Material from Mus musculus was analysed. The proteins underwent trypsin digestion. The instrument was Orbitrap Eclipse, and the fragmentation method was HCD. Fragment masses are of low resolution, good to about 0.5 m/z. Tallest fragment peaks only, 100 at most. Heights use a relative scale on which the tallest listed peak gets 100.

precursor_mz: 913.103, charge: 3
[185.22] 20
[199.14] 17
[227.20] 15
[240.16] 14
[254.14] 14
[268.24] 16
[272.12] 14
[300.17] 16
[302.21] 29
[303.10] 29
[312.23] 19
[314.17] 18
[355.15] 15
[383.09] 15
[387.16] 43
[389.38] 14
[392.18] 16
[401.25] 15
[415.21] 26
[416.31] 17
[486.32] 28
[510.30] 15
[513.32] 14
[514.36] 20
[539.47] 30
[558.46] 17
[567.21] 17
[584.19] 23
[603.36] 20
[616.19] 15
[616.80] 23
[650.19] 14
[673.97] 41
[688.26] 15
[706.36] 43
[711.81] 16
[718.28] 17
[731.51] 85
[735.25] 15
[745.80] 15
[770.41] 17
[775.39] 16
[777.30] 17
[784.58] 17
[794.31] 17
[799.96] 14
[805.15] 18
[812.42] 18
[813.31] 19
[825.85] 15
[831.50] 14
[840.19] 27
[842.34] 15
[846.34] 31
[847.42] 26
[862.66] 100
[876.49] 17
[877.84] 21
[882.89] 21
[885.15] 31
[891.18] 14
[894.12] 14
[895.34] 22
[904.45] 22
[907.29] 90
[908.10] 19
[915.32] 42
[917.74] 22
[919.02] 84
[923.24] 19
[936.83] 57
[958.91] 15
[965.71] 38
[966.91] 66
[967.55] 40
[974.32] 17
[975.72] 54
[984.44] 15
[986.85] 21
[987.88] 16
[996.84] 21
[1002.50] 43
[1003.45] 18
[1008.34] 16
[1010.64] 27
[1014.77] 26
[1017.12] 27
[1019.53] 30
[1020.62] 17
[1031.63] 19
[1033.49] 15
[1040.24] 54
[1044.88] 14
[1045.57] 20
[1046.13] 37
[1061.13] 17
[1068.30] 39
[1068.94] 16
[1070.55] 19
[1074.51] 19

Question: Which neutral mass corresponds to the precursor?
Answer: Neutral mass = 3 × (m/z − 1.00728) = 2736.287 Da.

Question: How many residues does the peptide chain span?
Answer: Number of residues: 23.

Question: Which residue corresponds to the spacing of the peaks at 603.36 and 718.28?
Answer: The interval measures 114.92 and matches aspartate (D), residue mass 115.03.

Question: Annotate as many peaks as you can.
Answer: 1014.77 (y(9)+) | 1010.64 (y(17)++) | 1068.30 (y(18)++ +D) | 254.14 (b(2)+ +RP) | 603.36 (b(5)+ +SFD) | 302.21 (b(5)++) | 718.28 (b(6)+ +D) | 673.97 (b(11)++) | 731.51 (b(12)++ +D) | 805.15 (b(13)++ +F) | 862.66 (b(14)++ +D) | 919.02 (b(15)++ +L) | 975.72 (b(16)++ +I) | 1040.24 (b(17)++ +E) | 907.29 (p-H2O+++)

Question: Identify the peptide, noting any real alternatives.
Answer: RPSFDDRLEDDDFDLIEENLGVK - confident

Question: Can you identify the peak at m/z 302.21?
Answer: The m/z 302.21 peak is b(5)++, meaning the first 5 residues (RPSFD), charge 2+.

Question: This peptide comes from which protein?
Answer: Transcription elongation factor SPT6 (Supt6h, Q62383), residues 89 to 111.

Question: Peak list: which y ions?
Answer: y9, y17 and y18.

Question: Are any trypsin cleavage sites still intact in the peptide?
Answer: Yes: after R7 (1 in all).